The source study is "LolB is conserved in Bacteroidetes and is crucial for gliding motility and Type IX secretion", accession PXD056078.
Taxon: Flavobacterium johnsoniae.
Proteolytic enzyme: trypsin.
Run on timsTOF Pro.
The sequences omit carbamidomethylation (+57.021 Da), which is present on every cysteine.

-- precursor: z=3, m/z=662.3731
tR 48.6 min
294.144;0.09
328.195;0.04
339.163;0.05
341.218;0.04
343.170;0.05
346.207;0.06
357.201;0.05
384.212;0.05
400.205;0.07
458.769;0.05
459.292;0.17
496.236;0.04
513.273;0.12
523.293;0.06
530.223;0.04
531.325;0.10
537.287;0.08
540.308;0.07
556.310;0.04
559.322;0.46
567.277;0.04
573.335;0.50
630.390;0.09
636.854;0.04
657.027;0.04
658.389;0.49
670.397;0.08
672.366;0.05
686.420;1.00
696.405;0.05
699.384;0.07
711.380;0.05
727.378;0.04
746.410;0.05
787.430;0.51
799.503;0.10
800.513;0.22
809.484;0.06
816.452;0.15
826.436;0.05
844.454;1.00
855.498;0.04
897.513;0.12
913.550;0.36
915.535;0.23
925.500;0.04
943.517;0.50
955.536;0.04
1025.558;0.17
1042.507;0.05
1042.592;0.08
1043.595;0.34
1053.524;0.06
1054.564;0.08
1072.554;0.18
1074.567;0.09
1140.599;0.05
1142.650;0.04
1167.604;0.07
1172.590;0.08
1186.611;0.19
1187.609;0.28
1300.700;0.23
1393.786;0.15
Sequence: TRTSLVEGVENILNLQAK 99%
Chemical formula: C85H149N25O29; Precursor mass error: +1.1 ppm; Backbone bonds with an ion: 11 of 17; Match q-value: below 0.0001; Neutral mass: 1984.097 Da
Peak labels: 328.195 = y3-H2O | 341.218 = int. NIL | 346.207 = y3 | 459.292 = y4 | 531.325 = a5 | 556.310 = y5-NH3 | 559.322 = b5 | 573.335 = y5 | 630.390 = a6 | 658.389 = b6 | 686.420 = y6 | 787.430 = b7 | 799.503 = y7 | 816.452 = a8 | 826.436 = b8-H2O | 844.454 = b8 | 913.550 = y8 | 925.500 = b9-H2O | 943.517 = b9 | 1025.558 = y9-NH3 | 1042.592 = y9 | 1054.564 = b10-H2O | 1072.554 = b10 | 1186.611 = b11